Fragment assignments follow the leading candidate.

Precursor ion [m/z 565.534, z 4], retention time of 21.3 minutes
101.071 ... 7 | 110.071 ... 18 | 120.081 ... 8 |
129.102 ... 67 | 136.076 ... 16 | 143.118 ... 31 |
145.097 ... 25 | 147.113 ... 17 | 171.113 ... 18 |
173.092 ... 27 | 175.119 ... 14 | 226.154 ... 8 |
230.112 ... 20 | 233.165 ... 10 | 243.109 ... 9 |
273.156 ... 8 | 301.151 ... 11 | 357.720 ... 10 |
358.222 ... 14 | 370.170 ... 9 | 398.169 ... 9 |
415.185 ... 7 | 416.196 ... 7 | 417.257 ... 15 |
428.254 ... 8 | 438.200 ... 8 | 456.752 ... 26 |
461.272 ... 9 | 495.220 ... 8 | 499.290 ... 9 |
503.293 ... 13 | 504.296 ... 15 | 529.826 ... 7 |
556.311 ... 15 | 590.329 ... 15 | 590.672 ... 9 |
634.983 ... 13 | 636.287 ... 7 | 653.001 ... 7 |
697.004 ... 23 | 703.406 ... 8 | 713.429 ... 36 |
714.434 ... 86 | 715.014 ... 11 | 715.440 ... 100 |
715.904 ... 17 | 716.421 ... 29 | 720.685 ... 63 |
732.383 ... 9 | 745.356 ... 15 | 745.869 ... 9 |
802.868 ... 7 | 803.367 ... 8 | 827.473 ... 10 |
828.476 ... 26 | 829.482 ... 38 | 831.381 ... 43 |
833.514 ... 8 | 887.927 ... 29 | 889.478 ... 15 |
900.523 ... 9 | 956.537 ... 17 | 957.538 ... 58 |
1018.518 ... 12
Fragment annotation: 147.11 -> y1 +K, 461.27 -> y4 +GKE, 889.48 -> y7 +WIE, 1018.52 -> y8 +E, 745.36 -> y12++, 802.87 -> y13++ +N[Deamidated], 831.38 -> y14++ +G, 887.93 -> y15++ +L, 634.98 -> y16+++ +K, 697.00 -> y18+++ +GE, 720.69 -> y19+++ +A, 171.11 -> b2 +VA, 129.10 -> y1-H2O, 143.12 -> a2, 428.25 -> internal GEKL, 110.07 -> immonium H, 136.08 -> immonium Y, 803.37 -> y13++ iso1
Top candidate: VAGEKLGN[Deamidated]GNYHEWIEGKEK
Estimated confidence: 98%
Modified residues: deamidation on N8; Monoisotopic mass: 2258.0968 Da; Explained intensity: 33%; Backbone bonds with an ion: 11 of 19; From protein: Glycosyl hydrolase family 109 protein 1 (Amuc_0017, B2UL75); Precursor neutral mass: 2258.107 Da

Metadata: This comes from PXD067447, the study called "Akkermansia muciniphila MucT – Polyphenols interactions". The sample under study is from Akkermansia muciniphila ATCC BAA-835. Recorded for this sample: strain: MucT (ATCC BAA-835); material: cells; medium: basal medium; treatment: vehicle control; time: 12 h. For digestion, trypsin was used. Setup: Orbitrap Exploris 480, HCD.